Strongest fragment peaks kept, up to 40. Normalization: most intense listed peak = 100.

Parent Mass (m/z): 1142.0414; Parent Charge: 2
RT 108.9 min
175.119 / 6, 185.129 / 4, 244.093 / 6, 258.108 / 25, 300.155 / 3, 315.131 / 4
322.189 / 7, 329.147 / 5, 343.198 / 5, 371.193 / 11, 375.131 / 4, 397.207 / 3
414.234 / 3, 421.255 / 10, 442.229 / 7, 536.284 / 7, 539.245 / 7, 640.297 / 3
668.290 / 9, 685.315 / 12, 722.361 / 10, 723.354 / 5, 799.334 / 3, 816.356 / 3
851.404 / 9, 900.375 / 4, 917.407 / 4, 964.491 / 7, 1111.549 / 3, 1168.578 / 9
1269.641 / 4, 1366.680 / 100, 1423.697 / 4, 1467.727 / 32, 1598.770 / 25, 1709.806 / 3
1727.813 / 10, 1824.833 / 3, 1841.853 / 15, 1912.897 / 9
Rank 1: ADALANEMTPTGFLEWDVFR
ID confidence: 99%
Theoretical neutral mass: 2282.0678 Da; Error: +0.2 ppm; Explained intensity: 94%; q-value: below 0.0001; Protein match: Transcriptional regulator, IclR family (Pden_4923, A1BBT9); Residues: 169-188; Measured neutral mass: 2282.068 Da; Order not fixed by the main ion series: A1-A3, P10-T11
Peaks accounted for:
* 175.119 = y1
* 185.129 = int AL
* 244.093 = int NE
* 258.108 = b3
* 300.155 = int DAL
* 315.131 = int ANE
* 322.189 = y2
* 343.198 = a4
* 371.193 = b4
* 375.131 = int NEM
* 414.234 = a5
* 421.255 = y3
* 442.229 = b5
* 536.284 = y4
* 539.245 = b6-NH3
* 668.290 = b7-NH3
* 685.315 = b7
* 722.361 = y5
* 799.334 = b8-NH3
* 816.356 = b8
* 851.404 = y6
* 900.375 = b9-NH3
* 917.407 = b9
* 964.491 = y7
* 1111.549 = y8
* 1168.578 = y9
* 1366.680 = y11
* 1467.727 = y12
* 1598.770 = y13
* 1709.806 = y14-H2O
* 1727.813 = y14
* 1824.833 = y15-NH3
* 1841.853 = y15
* 1912.897 = y16

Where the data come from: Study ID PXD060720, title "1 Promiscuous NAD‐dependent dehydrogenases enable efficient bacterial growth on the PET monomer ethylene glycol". The sample was sourced from Paracoccus denitrificans SD1. The sample: material: cells. Protein cleavage by trypsin. The peptide ions were fragmented by HCD; the mass spectrometer was Orbitrap Exploris 480.